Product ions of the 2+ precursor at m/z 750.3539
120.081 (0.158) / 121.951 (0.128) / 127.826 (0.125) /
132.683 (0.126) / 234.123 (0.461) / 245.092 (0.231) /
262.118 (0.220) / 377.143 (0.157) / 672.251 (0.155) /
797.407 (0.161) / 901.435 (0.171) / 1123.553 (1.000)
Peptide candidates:
* NFDPTQETATTFK, 90%
Mods: none
Calculated mass: 1498.6940 Da
Precursor error: -0.5 ppm
Explained intensity: 77%
Backbone bonds with an ion: 3 of 12
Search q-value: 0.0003
Precursor neutral mass: 1498.693 Da
Labelled peaks: 797.407 is y(7); 1123.553 is y(10); 262.118 is b(2); 377.143 is b(3); 245.092 is b(2)-NH3; 234.123 is a(2); 120.081 is F immonium

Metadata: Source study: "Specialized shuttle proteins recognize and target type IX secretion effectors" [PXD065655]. In terms of species, the sample is from Flavobacterium johnsoniae. The sample: strain: CJ1827 (streptomycin-resistant derivative of ATCC 17061); material: cell lysate; medium: Casitone Yeast Extract (CYE); extract: anti-GFP co-immunoprecipitation after DSSO cross-linking. Digest: trypsin. Acquisition was done on Q Exactive Plus. Where isotope peaks gave a fragment's charge, it was converted to its singly charged m/z.